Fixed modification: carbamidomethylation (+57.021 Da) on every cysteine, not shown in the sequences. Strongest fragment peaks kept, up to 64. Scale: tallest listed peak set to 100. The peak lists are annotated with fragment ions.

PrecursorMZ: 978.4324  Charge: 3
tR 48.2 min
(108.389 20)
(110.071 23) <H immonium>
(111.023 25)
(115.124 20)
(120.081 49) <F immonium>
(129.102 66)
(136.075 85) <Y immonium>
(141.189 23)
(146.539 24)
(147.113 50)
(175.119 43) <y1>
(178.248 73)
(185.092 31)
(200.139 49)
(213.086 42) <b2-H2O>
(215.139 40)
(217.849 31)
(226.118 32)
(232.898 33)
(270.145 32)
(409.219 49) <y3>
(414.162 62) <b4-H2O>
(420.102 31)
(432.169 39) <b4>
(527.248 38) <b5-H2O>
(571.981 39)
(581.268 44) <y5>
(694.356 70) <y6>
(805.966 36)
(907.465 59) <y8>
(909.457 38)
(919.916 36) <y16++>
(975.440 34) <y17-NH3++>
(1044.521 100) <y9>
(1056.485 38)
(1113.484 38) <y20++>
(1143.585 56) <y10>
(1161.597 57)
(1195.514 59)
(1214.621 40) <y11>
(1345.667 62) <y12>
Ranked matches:
* ETSNIYDGSQFCADMAVHNVIGDSFR: very likely, 90%
Modifications: only the fixed ones | Chemical formula: C124H185N35O44S2 | Protein match: Urocanate hydratase (hutU, A0A2A6EE48) | Organism: Prevotella intermedia | Precursor neutral mass: 2932.275 Da | Residues whose order the peaks leave open: E1-N4, I5-Y6, D7-Q10, F11-D14, N19-V20, G22-D23, S24-F25

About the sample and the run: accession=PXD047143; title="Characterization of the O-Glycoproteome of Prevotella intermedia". The biological source of the sample is Prevotella intermedia ATCC 25611 = DSM 20706. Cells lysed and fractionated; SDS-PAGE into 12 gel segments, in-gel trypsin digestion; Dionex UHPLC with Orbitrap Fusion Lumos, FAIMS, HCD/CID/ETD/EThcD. The sample: strain: ATCC 25611. Protease used: trypsin. These spectra were measured on Orbitrap Fusion Lumos.